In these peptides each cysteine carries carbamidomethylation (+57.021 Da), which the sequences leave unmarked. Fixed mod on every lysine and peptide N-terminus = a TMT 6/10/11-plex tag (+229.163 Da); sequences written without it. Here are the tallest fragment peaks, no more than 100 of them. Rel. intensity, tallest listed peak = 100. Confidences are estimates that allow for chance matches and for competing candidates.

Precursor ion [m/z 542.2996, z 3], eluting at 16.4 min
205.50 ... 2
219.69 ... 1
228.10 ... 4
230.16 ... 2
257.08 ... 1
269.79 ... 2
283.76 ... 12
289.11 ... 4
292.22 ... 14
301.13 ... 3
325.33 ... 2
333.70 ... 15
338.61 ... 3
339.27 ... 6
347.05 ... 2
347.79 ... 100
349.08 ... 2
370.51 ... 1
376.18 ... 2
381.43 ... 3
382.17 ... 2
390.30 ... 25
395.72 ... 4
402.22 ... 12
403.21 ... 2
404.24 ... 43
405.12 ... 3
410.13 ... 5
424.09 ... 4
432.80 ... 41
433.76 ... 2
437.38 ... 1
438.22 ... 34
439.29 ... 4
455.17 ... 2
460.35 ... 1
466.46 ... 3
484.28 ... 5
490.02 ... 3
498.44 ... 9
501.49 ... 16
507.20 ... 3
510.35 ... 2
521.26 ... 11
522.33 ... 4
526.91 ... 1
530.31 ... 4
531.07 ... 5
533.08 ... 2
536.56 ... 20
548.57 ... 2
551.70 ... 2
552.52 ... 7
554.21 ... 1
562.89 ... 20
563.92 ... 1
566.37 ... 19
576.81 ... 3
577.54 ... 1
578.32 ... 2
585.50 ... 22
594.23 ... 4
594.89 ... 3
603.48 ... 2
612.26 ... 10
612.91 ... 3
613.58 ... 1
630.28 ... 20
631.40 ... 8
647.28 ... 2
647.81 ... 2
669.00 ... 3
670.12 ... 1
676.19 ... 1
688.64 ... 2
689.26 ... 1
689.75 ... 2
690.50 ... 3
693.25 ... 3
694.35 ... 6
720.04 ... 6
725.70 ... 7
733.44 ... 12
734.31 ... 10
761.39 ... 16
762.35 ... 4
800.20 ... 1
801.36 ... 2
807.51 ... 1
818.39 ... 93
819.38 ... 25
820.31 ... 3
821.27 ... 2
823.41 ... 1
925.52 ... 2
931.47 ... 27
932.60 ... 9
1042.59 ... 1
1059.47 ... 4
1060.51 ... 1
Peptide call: AHQQIGMEVLNR
Conf.: 99%
Not ruled out: -
Chemical formula: C66[13C]4H118N21[15N]O20S | Monoisotopic mass: 1623.8718 Da | Error: +3.2 ppm | Explained intensity: 72% | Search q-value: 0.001 | Source protein: Translation initiation factor IF-3 (infC, P0A709) | Residues: 136-147 | Neutral mass: 1623.877 Da | Residues whose order the peaks leave open: N11-R12
Labelled peaks: {"y2": 289.11, "y3": 402.22, "y5": 630.28, "y6": 761.39, "y7": 818.39, "y8": 931.47, "y8(2+)": 466.46, "y9": 1059.47, "y9(2+)": 530.31, "y10(2+)": 594.23, "b1": 301.13, "b2": 438.22, "b3": 566.37, "b3(2+)": 283.76, "b4": 694.35, "b4(2+)": 347.79, "b5(2+)": 404.24, "b6(2+)": 432.80, "b7(2+)": 498.44, "b8(2+)": 562.89, "b10(2+)": 669.00, "y4-17": 484.28, "y7-17": 801.36, "y9-18(2+)": 521.26, "y10-18(2+)": 585.50, "b9(2+) or y5-18": 612.26, "p-18(3+)": 536.56, "y3 iso1": 403.21, "b2 iso1": 439.29, "y5 iso1": 631.40, "y6 iso1": 762.35, "y7 iso1": 819.38, "y8 iso1": 932.60, "y9 iso1": 1060.51}

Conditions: Derived from Escherichia coli. Sample details: strain: DH5-alpha; material: cell lysate digest; medium: LB broth. The digestion used trypsin. Setup: Orbitrap Fusion, CID. Fragment masses are of low resolution, good to about 0.5 m/z.